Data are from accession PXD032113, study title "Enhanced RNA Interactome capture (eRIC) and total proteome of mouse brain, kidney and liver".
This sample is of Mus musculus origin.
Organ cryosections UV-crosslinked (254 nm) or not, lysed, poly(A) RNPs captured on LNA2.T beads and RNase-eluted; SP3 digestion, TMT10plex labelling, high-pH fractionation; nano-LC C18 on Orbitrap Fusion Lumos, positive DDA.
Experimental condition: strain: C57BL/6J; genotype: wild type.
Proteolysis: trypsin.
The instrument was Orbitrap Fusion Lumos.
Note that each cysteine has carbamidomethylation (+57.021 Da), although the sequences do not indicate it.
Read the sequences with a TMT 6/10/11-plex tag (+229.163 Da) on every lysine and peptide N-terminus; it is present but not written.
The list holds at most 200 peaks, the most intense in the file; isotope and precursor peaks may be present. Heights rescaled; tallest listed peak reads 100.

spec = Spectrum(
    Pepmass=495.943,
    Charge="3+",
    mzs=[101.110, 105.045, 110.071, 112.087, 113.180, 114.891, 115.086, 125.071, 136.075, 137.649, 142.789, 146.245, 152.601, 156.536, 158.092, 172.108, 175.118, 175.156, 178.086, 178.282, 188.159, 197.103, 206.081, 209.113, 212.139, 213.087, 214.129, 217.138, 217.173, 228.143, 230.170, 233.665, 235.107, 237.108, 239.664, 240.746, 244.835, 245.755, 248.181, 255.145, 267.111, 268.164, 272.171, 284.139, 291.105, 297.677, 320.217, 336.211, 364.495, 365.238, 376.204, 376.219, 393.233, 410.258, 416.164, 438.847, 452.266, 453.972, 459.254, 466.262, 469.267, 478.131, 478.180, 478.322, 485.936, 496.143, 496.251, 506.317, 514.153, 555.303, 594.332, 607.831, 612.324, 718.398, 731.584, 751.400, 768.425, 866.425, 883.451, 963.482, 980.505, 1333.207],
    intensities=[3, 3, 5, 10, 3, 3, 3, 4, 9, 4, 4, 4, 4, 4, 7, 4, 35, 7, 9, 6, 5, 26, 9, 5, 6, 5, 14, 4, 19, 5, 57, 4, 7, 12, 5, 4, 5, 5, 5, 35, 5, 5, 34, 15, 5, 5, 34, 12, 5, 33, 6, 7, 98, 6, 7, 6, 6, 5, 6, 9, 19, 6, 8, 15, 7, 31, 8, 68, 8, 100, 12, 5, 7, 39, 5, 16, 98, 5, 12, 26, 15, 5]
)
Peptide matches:
1. YIPN[+0.9840]GRPWPR 99%
Modified residues: deamidation on N4 | Bond coverage: 7 of 9 | Protein match: RNA-binding motif, single-stranded-interacting protein 1 (Rbms1, Q91W59) | Stretches of unproven order: G5-R6, P7-W8
Fragment annotation: imm(R-NH3) (112.087); imm(Y) (136.075); y(1)-NH3 (158.092); y(1) (175.118); internal PN[+0.9840] (213.087); internal GR (214.129); cleaved tag (230.170); y(2)-NH3 (255.145); y(2) (272.171); internal PW (284.139); a(1) (365.238); y(6)-NH3²⁺ (376.204); b(1) (393.233); b(6)²⁺ (466.262); a(2) (478.322); b(2) (506.317); y(4) (555.303); b(8)²⁺ (607.831); b(4) (718.398); y(6)-NH3 (751.400); y(6) (768.425); y(7)-NH3 (866.425); y(7) (883.451); y(8)-NH3 (963.482); y(8) (980.505)